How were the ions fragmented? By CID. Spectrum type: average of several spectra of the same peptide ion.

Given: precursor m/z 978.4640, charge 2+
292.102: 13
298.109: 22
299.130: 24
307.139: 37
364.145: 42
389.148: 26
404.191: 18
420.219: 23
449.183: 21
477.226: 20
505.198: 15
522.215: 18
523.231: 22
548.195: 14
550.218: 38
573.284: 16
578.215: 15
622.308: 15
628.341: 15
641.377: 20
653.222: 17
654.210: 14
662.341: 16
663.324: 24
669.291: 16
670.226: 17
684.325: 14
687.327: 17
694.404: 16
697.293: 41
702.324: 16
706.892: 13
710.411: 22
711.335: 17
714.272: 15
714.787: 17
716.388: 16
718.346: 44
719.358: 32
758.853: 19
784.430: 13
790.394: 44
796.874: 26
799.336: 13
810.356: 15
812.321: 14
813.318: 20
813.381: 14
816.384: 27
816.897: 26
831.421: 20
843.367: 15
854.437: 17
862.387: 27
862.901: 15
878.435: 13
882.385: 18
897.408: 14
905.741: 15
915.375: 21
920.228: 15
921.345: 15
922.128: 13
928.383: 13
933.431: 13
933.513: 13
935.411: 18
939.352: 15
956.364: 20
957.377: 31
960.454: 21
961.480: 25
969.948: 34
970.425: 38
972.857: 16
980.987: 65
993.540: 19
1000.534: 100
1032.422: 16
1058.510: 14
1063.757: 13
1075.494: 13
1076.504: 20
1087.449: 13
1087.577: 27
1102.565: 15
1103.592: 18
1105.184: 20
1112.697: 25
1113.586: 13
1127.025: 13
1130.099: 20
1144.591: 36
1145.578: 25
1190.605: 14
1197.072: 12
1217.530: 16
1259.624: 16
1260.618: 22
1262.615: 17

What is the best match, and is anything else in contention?
- SFEWFDGSPIQELLC(cam)K: 0.99

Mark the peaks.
[(1000.534, "y8"), (790.394, "y6"), (364.145, "b3"), (697.293, "b5"), (550.218, "b4"), (307.139, "y2"), (1144.591, "y10"), (969.948, "p-NH3++"), (1087.577, "y9"), (796.874, "y13++"), (1145.578, "y10 M+1"), (420.219, "y3"), (1260.618, "y11 M+1"), (956.364, "b8"), (1259.624, "y11"), (669.291, "a5"), (662.341, "y5"), (694.404, "int. PIQELL"), (578.215, "int. EWFD"), (812.321, "b6")]

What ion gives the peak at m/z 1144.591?
The peak at m/z 1144.591 comes from y10, that is, the last 10 residues (GSPIQELLCK), charge 1+.

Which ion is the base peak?
What appears at m/z 1000.534 is y8, namely the last 8 residues (PIQELLCK), charge 1+.

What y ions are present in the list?
y2, y3, y5, y6, y8, y9, y10, y11 and y13.

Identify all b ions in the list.
b3, b4, b5, b6 and b8.